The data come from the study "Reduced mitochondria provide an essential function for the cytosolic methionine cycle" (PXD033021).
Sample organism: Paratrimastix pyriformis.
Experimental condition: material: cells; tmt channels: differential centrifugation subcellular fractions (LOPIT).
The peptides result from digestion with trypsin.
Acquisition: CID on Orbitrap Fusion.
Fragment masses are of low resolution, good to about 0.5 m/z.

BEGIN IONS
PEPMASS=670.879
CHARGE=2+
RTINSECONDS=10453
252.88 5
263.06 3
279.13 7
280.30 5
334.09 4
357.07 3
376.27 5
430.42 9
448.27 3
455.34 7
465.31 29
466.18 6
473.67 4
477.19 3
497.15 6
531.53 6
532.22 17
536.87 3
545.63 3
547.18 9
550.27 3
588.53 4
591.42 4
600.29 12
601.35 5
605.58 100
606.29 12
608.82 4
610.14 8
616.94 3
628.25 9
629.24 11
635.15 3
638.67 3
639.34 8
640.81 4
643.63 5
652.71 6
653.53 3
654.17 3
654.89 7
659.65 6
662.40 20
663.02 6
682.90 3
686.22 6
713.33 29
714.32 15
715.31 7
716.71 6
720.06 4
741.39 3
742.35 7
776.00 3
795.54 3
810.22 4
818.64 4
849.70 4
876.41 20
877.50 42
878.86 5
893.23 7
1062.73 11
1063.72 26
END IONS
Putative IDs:
* (tmt)-SIGLLYWM(ox)L: 99%
PTMs: a TMT 6/10/11-plex tag on the N-terminus and oxidation on M8 | Chemical formula: C62[13C]4H102N11[15N]O15S | Monoisotopic mass: 1339.7413 Da | Backbone bonds with an ion: 5 of 8 | Protein: Small ribosomal subunit protein uS2 (PAPYR_6278, A0ABQ8UFG5) | Location: 481-489 | Species: Paratrimastix pyriformis | Cleavage: one end was not made by the enzyme
Interpreted peaks:
m/z 279.13: y2
m/z 430.42: b2
m/z 465.31: y3
m/z 466.18: y3 isotope
m/z 600.29: b4
m/z 601.35: b4 isotope
m/z 628.25: y4
m/z 713.33: b5
m/z 714.32: b5 isotope
m/z 741.39: y5
m/z 876.41: b6
m/z 1062.73: b7